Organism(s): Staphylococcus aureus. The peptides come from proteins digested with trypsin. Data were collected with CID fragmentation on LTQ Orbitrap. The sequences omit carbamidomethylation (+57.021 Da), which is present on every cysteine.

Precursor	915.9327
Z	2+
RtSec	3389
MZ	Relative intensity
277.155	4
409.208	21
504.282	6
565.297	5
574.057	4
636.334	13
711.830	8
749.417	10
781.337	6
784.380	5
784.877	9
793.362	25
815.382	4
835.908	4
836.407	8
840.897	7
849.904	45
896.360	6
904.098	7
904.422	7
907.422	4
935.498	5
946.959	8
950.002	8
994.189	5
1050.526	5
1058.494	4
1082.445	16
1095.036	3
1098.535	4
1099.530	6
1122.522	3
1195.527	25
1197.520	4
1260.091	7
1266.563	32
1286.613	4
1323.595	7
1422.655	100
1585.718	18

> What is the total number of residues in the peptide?
15 amino acid residues.

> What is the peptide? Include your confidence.
KFDQMMDWLAGVYIN - 99%

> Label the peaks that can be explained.
- YI internal, 277.155
- y_3, 409.208
- y_5, 565.297
- y_6, 636.334
- b_12^2, 711.830
- y_7, 749.417
- b_6, 781.337
- b_13^2, 793.362
- b_14-H2O^2, 840.897
- b_14^2, 849.904
- b_7, 896.360
- prec-NH3^2, 907.422
- y_8, 935.498
- y_9, 1050.526
- b_8, 1082.445
- b_9, 1195.527
- b_10, 1266.563
- b_11, 1323.595
- b_12, 1422.655
- b_13, 1585.718

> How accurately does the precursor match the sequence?
Calculated m/z: 915.9313; error: +1.5 ppm.

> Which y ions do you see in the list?
y3, y5, y6, y7, y8 and y9.